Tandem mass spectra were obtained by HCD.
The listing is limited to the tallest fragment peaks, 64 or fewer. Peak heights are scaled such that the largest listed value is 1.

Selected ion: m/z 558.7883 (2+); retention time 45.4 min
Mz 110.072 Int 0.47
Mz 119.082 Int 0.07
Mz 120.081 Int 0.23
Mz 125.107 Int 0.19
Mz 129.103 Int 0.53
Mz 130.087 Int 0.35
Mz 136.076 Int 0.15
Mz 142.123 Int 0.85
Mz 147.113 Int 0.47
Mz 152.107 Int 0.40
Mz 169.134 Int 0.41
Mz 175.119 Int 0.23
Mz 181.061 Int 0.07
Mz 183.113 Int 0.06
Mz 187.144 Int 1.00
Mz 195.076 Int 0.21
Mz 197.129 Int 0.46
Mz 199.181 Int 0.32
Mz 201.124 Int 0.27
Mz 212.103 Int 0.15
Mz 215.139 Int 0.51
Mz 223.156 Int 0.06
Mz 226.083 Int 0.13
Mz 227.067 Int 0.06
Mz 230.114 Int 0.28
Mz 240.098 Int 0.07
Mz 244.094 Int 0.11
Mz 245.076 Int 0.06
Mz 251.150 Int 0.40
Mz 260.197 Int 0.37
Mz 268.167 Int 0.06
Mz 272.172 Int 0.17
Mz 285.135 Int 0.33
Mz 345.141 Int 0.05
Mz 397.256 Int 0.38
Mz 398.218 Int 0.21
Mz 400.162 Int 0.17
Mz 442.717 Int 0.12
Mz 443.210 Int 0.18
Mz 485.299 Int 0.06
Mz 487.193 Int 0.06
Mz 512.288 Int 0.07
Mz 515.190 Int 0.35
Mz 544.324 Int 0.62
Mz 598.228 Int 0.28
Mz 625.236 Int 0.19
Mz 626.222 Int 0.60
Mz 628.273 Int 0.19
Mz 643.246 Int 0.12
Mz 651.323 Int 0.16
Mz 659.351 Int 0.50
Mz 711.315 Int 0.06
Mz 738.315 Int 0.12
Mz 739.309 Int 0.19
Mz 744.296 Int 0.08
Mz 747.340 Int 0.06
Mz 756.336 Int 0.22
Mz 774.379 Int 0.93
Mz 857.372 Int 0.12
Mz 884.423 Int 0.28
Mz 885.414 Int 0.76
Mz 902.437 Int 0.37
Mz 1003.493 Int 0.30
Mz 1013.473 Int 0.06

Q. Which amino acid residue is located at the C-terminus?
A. That is lysine (K).

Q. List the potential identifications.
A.
1) LTQDDFHLK 0.99

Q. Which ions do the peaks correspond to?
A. 110.07 [H immonium], 120.08 [F immonium], 129.10 [y1-H2O+], 130.09 [y1-NH3+], 147.11 [y1+], 187.14 [a2+], 197.13 [b2-H2O+], 212.10 [int TQ-H2O], 215.14 [b2+], 223.16 [int HL-CO], 230.11 [int TQ], 244.09 [int QD], 251.15 [int HL], 260.20 [y2+], 285.14 [int FH], 345.14 [int TQD], 397.26 [y3+], 398.22 [int FHL], 400.16 [int DFH], 442.72 [y7-H2O++], 443.21 [y7-NH3++], 515.19 [int DDFH], 544.32 [y4+], 659.35 [y5+], 774.38 [y6+], 857.37 [b7+], 884.42 [y7-H2O+], 885.41 [y7-NH3+], 902.44 [y7+], 1003.49 [y8+]

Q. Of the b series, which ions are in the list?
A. b2 and b7.

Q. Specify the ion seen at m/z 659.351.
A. The identity of the m/z 659.351 peak is y5+: the last 5 residues (DFHLK), charge 1+.

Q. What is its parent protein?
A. Protein SAAL1 (SAAL1, Q96ER3), residues 386 to 394.